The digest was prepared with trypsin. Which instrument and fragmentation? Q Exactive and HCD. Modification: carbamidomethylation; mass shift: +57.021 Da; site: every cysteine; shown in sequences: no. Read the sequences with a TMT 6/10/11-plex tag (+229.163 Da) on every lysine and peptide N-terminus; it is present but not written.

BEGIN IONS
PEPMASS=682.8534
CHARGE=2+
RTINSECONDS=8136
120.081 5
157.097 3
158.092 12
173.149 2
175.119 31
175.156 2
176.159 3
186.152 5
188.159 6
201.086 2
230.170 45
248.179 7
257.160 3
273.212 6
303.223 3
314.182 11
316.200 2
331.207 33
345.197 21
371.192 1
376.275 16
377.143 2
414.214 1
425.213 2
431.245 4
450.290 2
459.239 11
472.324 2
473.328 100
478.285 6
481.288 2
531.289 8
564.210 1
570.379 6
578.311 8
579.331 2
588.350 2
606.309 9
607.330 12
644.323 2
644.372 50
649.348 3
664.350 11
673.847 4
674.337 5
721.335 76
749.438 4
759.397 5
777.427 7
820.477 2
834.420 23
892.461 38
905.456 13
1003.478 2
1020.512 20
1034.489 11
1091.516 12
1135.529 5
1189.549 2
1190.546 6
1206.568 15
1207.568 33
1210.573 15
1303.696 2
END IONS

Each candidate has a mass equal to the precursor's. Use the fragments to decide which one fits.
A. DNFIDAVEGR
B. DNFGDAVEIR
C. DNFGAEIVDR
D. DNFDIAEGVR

D, that is, DNFDIAEGVR. Matching b and y ions: 9 for A, 6 for B, 6 for C and 13 for D.

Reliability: 99%
Peak labels: y1 +R at 175.119; y3 +GV at 331.207; y5 +AE at 531.289; y6 +I at 644.372; y7 +D at 759.397; y9 +NF at 1020.512; b1 +D at 345.197; b2 +N at 459.239; b3 +F at 606.309; b4 +D at 721.335; b5 +I at 834.420; b6 +A at 905.456; b8 +EG at 1091.516; y1-NH3 at 158.092; y2-NH3 at 257.160; y3-NH3 at 314.182; y9-NH3 at 1003.478; a2 at 431.245; a3 at 578.311; precursor-H2O^2+ at 673.847; precursor-NH3^2+ at 674.337; int GV at 157.097; int AE at 201.086; int IAEG at 371.192; int NFD at 377.143; F immonium at 120.081; intact tag at 230.170